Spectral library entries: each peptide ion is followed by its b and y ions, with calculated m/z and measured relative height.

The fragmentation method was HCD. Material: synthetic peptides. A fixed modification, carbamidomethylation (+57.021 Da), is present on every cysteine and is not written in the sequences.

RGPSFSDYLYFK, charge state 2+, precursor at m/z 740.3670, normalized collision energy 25
1. 147.1128 / 40 <y1+>
2. 294.1812 / 92 <y2+>
3. 398.2146 / 2 <b4+>
4. 455.7063 / 13 <b8++>
5. 457.2445 / 41 <y3+>
6. 512.2484 / 19 <b9++>
7. 545.2831 / 2 <b5+>
8. 570.3286 / 7 <y4+>
9. 593.7800 / 14 <b10++>
10. 632.3151 / 3 <b6+>
11. 662.3164 / 4 <y11++>
12. 667.3142 / 6 <b11++>
13. 733.3920 / 50 <y5+>
14. 747.3420 / 71 <b7+>
15. 848.4189 / 1 <y6+>
16. 910.4053 / 29 <b8+>
17. 1023.4894 / 79 <b9+>
18. 1169.5514 / 1 <y9+>
19. 1186.5527 / 100 <b10+>
20. 1323.6256 / 8 <y11+>
21. 1333.6212 / 39 <b11+>

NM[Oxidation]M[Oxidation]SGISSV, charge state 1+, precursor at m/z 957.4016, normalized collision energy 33
1. 262.0856 / 100 <b2+>
2. 409.1210 / 45 <b3+>
3. 496.1530 / 25 <b4+>
4. 553.1745 / 44 <b5+>
5. 696.3232 / 11 <y7+>

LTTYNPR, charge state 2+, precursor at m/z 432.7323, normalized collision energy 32
1. 175.1190 / 25 <y1+>
2. 215.1390 / 24 <b2+>
3. 272.1717 / 17 <y2+>
4. 325.6665 / 4 <y5++>
5. 386.2146 / 21 <y3+>
6. 549.2780 / 33 <y4+>
7. 650.3256 / 100 <y5+>
8. 751.3734 / 52 <y6+>

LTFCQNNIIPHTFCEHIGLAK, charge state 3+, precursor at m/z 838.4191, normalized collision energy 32
1. 147.1128 / 19 <y1+>
2. 215.1390 / 30 <b2+>
3. 218.1499 / 13 <y2+>
4. 331.2340 / 5 <y3+>
5. 388.2554 / 26 <y4+>
6. 501.3395 / 15 <y5+>
7. 522.2381 / 5 <b4+>
8. 638.3984 / 8 <y6+>
9. 656.8270 / 21 <y11++>
10. 705.3533 / 60 <y12++>
11. 761.8954 / 18 <y13++>
12. 878.3825 / 5 <b7+>
13. 927.4717 / 7 <y8+>
14. 932.4803 / 9 <y16++>
15. 996.5096 / 6 <y17++>
16. 1074.5400 / 20 <y9+>
17. 1076.5249 / 11 <y18++>
18. 1175.5878 / 29 <y10+>
19. 1312.6467 / 9 <y11+>
20. 1409.6995 / 100 <y12+>
21. 1522.7834 / 8 <y13+>

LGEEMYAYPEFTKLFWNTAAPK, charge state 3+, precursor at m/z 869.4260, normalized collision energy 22
1. 147.1128 / 4 <y1+>
2. 171.1128 / 16 <b2+>
3. 244.1656 / 11 <y2+>
4. 300.1554 / 17 <b3+>
5. 315.2027 / 4 <y3+>
6. 429.1980 / 24 <b4+>
7. 601.3304 / 5 <y6+>
8. 638.8561 / 4 <y11++>
9. 723.3018 / 10 <b6+>
10. 787.4097 / 14 <y7+>
11. 825.4379 / 63 <y14++>
12. 836.9000 / 6 <b14++>
13. 906.9696 / 49 <y15++>
14. 934.4781 / 11 <y8+>
15. 942.4882 / 100 <y16++>
16. 957.4022 / 10 <b8+>
17. 1024.0198 / 60 <y17++>
18. 1047.5621 / 8 <y9+>
19. 1089.5400 / 29 <y18++>
20. 1154.0614 / 21 <y19++>
21. 1247.0934 / 9 <y21++>